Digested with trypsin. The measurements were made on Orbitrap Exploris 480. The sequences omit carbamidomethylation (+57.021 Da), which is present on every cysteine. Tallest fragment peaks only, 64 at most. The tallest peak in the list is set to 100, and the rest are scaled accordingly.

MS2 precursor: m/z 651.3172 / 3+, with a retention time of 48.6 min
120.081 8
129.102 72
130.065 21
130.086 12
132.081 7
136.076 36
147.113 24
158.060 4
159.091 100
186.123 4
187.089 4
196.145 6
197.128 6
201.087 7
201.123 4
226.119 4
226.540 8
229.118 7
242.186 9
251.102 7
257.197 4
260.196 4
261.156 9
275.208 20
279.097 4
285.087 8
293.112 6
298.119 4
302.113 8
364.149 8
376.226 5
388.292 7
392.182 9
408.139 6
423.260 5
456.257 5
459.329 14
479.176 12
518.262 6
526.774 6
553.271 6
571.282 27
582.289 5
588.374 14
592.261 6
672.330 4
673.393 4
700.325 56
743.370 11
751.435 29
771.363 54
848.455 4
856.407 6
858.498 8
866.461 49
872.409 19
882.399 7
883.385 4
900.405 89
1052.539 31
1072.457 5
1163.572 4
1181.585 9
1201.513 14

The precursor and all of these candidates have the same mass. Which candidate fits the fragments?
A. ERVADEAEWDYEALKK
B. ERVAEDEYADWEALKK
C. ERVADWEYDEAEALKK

Answer: A
Matches (b and y ions) = 16 for A, 7 for B and 7 for C.

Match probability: 99%
Labelled peaks: {"y1-H2O+": 129.102, "y1-NH3+": 130.086, "immonium Y": 136.076, "y1+": 147.113, "immonium W": 159.091, "internal EA": 201.087, "internal LK": 242.186, "internal DY-CO": 251.102, "y2-H2O+": 257.197, "y2+": 275.208, "internal DY": 279.097, "internal YE": 293.112, "internal WD": 302.113, "internal YEA": 364.149, "y3+": 388.292, "internal DYE": 408.139, "b4+": 456.257, "y4+": 459.329, "internal DYEA": 479.176, "y8-NH3++": 518.262, "y8++": 526.774, "b5-H2O+": 553.271, "b5+": 571.282, "y9-H2O++": 582.289, "y5+": 588.374, "a6+": 672.330, "b6+": 700.325, "a7+": 743.370, "y6+": 751.435, "b7+": 771.363, "y7-H2O+": 848.455, "y7+": 866.461, "a8+": 872.409, "b8-H2O+": 882.399, "b8-NH3+": 883.385, "b8+": 900.405, "y8+": 1052.539, "y9-H2O+": 1163.572, "y9+": 1181.585, "b10+": 1201.513}